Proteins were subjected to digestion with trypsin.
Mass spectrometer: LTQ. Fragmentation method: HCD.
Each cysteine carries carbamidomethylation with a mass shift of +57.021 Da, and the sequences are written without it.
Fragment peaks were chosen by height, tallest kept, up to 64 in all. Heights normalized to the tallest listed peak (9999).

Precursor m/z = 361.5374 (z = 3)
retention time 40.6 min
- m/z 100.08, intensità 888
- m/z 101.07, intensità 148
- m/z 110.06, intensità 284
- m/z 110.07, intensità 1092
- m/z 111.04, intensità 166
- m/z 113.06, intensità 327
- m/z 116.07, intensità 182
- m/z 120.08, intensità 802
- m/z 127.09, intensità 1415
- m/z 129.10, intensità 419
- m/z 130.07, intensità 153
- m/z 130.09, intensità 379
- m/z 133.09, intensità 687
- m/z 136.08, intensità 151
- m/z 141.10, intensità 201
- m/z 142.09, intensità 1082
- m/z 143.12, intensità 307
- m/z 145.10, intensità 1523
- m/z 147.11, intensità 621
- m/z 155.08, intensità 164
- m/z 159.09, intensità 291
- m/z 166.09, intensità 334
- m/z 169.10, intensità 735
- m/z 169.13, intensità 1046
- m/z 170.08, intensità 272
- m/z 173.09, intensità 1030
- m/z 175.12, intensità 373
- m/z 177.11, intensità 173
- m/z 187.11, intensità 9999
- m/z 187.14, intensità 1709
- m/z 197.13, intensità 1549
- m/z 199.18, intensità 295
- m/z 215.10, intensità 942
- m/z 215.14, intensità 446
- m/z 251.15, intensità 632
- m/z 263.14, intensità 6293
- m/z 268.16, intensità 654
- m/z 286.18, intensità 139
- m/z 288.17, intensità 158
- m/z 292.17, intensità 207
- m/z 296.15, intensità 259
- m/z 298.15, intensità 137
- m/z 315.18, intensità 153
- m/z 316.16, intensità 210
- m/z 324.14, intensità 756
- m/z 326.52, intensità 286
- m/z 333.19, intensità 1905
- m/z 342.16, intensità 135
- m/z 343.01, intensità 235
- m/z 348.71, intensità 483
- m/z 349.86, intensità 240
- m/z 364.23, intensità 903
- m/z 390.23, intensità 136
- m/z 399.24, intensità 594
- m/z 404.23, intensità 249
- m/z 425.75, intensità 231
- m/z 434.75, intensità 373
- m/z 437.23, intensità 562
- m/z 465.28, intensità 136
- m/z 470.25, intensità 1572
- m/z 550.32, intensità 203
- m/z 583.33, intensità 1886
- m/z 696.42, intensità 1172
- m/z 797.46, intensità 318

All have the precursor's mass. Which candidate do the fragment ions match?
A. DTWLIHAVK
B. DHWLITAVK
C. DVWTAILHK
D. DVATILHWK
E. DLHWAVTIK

Answer: D

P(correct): 99%
Peaks accounted for: 147.11 is y1, 333.19 is y2, 470.25 is y3, 583.33 is y4, 292.17 is y4^2, 696.42 is y5, 348.71 is y5^2, 797.46 is y6, 399.24 is y6^2, 434.75 is y7^2, 215.10 is b2, 129.10 is y1-H2O, 130.09 is y1-NH3, 315.18 is y2-H2O, 316.16 is y2-NH3, 390.23 is y6-H2O^2, 425.75 is y7-H2O^2, 187.11 is a2, 145.10 is internal AT-CO, 155.08 is internal AT-H2O, 173.09 is internal AT, 187.14 is internal TI-CO, 197.13 is internal TI-H2O, 215.14 is internal TI, 251.15 is internal LH, 268.16 is internal ATI-H2O, 286.18 is internal ATI, 296.15 is internal HW-CO, 324.14 is internal HW, 364.23 is internal ILH, 437.23 is internal LHW, 550.32 is internal ILHW, 110.07 is H immonium, 159.09 is W immonium